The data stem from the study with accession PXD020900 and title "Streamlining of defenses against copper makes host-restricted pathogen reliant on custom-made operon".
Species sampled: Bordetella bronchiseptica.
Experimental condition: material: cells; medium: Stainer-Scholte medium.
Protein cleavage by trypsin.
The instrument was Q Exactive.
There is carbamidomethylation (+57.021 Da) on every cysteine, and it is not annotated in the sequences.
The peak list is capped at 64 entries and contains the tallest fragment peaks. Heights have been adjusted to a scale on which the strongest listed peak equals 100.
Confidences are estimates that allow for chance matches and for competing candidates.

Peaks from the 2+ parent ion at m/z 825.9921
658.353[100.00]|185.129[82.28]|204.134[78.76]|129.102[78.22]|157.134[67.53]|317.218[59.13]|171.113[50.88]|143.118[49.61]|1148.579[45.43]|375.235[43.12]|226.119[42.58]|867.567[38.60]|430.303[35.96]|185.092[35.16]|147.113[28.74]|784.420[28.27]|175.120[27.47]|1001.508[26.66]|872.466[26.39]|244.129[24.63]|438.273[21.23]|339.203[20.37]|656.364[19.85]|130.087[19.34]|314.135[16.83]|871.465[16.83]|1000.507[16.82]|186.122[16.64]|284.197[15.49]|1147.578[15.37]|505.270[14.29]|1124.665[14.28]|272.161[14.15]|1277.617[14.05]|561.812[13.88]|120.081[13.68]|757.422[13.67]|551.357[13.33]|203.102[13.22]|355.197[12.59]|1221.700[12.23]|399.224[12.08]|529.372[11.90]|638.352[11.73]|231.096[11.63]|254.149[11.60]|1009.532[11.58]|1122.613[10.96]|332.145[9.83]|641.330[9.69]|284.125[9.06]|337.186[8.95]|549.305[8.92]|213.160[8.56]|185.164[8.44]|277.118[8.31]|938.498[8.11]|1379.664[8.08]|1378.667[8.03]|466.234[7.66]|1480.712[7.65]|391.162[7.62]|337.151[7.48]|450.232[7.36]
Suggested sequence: ALVDKEQPQLVILGK
Confidence: almost certain
Also possible: none in contention
Error: -1.2 ppm | Bonds covered: 12 of 14 | Precursor neutral mass: 1649.970 Da | Order not fixed by the main ion series: A1-L2, P8-Q9
Fragment ions: [(129.102, "y1-18"), (130.087, "y1-17"), (147.113, "y1"), (157.134, "a2"), (185.129, "b2"), (186.122, "y2-18"), (204.134, "y2"), (284.197, "b3"), (317.218, "y3"), (339.203, "internal PQL"), (399.224, "b4"), (430.303, "y4"), (438.273, "internal PQLV"), (505.270, "b9(2+)"), (529.372, "y5"), (551.357, "internal PQLVI"), (561.812, "b10(2+)"), (638.352, "b6-18"), (656.364, "b6"), (784.420, "b7"), (867.567, "y8"), (1009.532, "b9"), (1122.613, "b10"), (1124.665, "y10")]
Likely also present: AVTTEFENVPADSLR (2+), giving b2 171.113, y1 175.120, b3 272.161, y3 375.235, y6 658.353, y7 757.422, y8 871.465, y9 1000.507, y10 1147.578